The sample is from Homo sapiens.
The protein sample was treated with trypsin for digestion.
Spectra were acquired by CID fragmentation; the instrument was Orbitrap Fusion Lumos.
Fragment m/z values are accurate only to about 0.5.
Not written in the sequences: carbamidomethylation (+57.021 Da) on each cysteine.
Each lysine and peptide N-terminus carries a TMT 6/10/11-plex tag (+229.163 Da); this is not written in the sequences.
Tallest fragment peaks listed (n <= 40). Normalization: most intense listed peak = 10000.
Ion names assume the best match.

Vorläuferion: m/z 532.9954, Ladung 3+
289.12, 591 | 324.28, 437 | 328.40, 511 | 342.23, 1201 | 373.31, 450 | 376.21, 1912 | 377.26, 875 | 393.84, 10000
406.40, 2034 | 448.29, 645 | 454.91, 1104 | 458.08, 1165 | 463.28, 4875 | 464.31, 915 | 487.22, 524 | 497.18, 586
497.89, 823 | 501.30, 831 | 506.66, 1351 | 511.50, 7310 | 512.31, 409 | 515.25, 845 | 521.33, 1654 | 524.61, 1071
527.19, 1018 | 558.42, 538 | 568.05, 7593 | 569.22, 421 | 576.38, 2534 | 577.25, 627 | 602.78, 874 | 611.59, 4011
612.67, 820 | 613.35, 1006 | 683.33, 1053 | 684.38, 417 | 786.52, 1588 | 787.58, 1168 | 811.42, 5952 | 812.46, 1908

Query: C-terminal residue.
Lysine, written K.

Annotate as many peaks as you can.
376.21 y1 | 463.28 y2 | 576.38 y3 | 786.52 y5 | 393.84 y5++ | 458.08 y6++ | 487.22 b2 | 683.33 b4 | 811.42 b5 | 406.40 b5++ | 454.91 b6++ | 511.50 b7++ | 568.05 b8++ | 611.59 b9++ | 558.42 y3-H2O | 527.19 precursor-H2O+++ | 464.31 y2 13C | 577.25 y3 13C | 684.38 b4 13C | 812.46 b5 13C

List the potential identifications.
  QEPVQPLLSK: 99%

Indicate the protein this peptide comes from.
Protein FAM110A (FAM110A, Q9BQ89), residues 64 to 73.

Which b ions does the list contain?
b2, b4, b5, b6, b7, b8 and b9.

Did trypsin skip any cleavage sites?
Zero.